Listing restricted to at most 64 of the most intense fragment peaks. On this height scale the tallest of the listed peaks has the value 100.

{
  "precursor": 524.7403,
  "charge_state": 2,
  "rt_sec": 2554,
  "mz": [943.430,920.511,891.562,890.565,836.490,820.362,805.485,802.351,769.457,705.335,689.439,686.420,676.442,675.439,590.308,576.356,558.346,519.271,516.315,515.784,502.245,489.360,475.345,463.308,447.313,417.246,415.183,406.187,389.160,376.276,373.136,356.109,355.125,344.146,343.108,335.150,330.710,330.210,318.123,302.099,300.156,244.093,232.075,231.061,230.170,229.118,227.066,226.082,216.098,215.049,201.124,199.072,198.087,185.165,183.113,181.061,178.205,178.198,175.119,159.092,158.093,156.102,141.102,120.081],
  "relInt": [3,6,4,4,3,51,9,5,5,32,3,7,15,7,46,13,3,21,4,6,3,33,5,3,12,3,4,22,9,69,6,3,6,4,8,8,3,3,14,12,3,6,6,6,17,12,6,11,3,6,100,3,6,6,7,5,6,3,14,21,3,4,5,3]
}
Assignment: DLDDALAC[Carbamidomethyl]R 99%
Modified residues: carbamidomethylation on C8
Mass error: +0.5 ppm
Share of listed intensity explained: 51%
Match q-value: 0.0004
From protein: DIS3-like exonuclease 2 (Dis3l2, Q8CI75)
Position in protein: 387-395
Taxon: Mus musculus
Residues whose order the peaks leave open: D1-L2
Fragment annotation: 158.09: y1-NH3, 175.12: y1, 201.12: a2, 229.12: b2, 231.06: int DD, 232.08: int AC[Carbamidomethyl], 300.16: int DAL, 302.10: int DDA, 318.12: y2-NH3, 335.15: y2, 344.15: b3, 389.16: y3-NH3, 406.19: y3, 415.18: int LDDA, 502.25: y4-NH3, 519.27: y4, 590.31: y5, 705.34: y6, 802.35: y7-H2O, 820.36: y7

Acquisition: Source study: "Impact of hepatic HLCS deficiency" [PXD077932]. The sample was obtained from Mus musculus. Experimental condition: run type: fraction series; material: liver; genotype: Hlcs floxed; time: 24 h fasted; tmt mix: eGFP-injected control and iCre-injected Hlcs liver knockout; fraction: 9. Proteins were subjected to digestion with trypsin. MS2 spectra: HCD, acquired on Orbitrap Fusion Lumos.